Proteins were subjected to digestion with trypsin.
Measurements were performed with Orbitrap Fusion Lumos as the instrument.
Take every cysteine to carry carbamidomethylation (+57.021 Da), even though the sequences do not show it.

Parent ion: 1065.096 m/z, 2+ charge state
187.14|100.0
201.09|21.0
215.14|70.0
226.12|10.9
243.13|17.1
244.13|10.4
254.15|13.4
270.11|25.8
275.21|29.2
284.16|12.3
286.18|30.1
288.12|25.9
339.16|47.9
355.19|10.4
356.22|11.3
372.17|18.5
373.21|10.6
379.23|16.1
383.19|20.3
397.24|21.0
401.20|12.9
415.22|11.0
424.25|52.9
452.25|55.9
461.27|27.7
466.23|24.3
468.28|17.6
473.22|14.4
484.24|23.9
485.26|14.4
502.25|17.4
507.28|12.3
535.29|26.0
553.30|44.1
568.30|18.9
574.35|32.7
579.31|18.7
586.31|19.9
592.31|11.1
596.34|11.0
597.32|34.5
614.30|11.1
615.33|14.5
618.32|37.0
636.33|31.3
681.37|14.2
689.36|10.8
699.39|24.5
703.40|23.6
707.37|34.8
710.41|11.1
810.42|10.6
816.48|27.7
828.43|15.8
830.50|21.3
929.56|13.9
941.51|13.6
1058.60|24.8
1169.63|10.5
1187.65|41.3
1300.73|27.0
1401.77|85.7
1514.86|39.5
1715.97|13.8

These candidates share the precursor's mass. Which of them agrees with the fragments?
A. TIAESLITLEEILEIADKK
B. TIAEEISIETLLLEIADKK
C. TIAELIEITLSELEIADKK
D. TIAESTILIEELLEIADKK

The peptide is TIAESLITLEEILEIADKK (A).

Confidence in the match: confident
Explained peaks:
ion	m/z
a2	187.14
internal-AE	201.09
b2	215.14
internal-LE	243.13
internal-DK	244.13
internal-AES-H2O	270.11
y2	275.21
b3	286.18
internal-AES	288.12
internal-EIL	356.22
internal-LEE	372.17
y3-NH3	373.21
internal-IAES	401.20
b4	415.22
y4	461.27
internal-TLEE	473.22
b5-H2O	484.24
internal-LEEI	485.26
b5	502.25
y5	574.35
b6-H2O	597.32
b6	615.33
y6	703.40
b7-H2O	710.41
y7	816.48
y8	929.56
y9	1058.60
y10-H2O	1169.63
y10	1187.65
y11	1300.73
y12	1401.77
y13	1514.86